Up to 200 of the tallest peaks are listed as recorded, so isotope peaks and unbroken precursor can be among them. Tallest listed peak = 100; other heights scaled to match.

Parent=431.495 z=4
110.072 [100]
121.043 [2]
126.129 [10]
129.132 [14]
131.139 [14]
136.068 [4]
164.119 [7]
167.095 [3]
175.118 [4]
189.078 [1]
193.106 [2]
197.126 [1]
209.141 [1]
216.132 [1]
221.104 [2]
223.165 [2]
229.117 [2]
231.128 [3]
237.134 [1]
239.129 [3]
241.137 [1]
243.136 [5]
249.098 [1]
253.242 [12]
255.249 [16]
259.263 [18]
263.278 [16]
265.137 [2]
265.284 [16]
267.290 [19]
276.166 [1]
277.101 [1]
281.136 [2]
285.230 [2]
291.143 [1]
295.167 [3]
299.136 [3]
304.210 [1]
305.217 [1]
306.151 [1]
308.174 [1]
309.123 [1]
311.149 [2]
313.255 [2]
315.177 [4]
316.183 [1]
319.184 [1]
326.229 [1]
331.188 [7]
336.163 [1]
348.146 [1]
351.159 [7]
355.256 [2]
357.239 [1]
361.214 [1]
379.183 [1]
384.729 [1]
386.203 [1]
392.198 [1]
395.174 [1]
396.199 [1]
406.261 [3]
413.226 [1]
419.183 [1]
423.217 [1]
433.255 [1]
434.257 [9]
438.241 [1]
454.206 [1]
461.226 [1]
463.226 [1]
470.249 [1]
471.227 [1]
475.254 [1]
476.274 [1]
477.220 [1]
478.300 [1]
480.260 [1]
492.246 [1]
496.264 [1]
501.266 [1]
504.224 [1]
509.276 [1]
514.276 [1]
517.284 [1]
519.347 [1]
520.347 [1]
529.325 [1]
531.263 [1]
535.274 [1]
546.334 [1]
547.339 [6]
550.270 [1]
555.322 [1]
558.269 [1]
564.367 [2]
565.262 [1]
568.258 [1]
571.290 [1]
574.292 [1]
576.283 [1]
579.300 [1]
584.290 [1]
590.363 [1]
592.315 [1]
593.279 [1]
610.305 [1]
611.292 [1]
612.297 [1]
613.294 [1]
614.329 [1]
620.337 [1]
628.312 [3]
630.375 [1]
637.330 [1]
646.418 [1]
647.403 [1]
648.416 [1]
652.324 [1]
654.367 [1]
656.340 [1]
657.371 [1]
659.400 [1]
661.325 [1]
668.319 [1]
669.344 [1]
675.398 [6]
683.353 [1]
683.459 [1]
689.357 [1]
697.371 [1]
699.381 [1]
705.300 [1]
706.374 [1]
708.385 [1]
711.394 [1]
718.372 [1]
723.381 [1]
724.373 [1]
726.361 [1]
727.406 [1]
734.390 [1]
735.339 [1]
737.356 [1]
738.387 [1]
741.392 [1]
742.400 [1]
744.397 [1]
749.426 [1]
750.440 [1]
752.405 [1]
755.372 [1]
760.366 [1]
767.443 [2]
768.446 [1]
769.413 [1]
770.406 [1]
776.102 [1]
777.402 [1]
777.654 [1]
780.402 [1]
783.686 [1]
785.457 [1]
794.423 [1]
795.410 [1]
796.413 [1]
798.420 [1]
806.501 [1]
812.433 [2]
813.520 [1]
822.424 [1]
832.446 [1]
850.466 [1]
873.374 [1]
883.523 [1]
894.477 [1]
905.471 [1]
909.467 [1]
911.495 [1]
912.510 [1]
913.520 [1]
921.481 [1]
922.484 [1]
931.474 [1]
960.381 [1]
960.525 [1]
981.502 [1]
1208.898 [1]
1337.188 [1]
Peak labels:
| m/z | ion |
|---|---|
| 175.118 | y(1) +R |
| 276.166 | y(2) +T |
| 413.226 | y(3) +H |
| 514.276 | y(4) +T |
| 571.290 | y(5) +G |
| 628.312 | y(6) +G |
| 741.392 | y(7) +L |
| 812.433 | y(8) +A |
| 911.495 | y(9) +V |
| 434.257 | b(1) +(tmtpro)-E |
| 547.339 | b(2) +L |
| 675.398 | b(3) +Q |
| 396.199 | y(3)-NH3 |
| 496.264 | y(4)-H2O |
| 610.305 | y(6)-H2O |
| 611.292 | y(6)-NH3 |
| 306.151 | y(6)-NH3^2 |
| 723.381 | y(7)-H2O |
| 724.373 | y(7)-NH3 |
| 794.423 | y(8)-H2O |
| 795.410 | y(8)-NH3 |
| 894.477 | y(9)-NH3 |
| 529.325 | b(2)-H2O |
| 406.261 | a(1) |
| 519.347 | a(2) |
| 647.403 | a(3) |
| 209.141 | internal HV-CO |
| 237.134 | internal HV |
| 110.072 | imm(H) |
| 126.129 | reporter ion |
| 129.132 | reporter ion |
| 131.139 | reporter ion |
| 520.347 | a(2) 13C |
| 742.400 | y(7) 13C |
| 796.413 | y(8)-NH3 13C |
Call: (tmtpro)-ELQHVALGGTHTR (99%)
Mods: a TMTpro tag on the N-terminus
Elemental formula: C68[13C]7H124N22[15N]2O22
Monoisotopic mass: 1721.9498 Da
Share of listed intensity explained: 48%
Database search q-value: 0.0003
Precursor neutral mass: 1721.951 Da

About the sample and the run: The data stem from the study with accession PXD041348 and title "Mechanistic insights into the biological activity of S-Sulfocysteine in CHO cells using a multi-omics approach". organism=Cricetulus griseus. The sample: run type: fraction series; strain: CHO-K1 GS; material: cells; extract: tryptic peptides, high pH reversed-phase fraction; fraction: fraction 3. Proteins were proteolysed with trypsin. The data come from timsTOF Pro.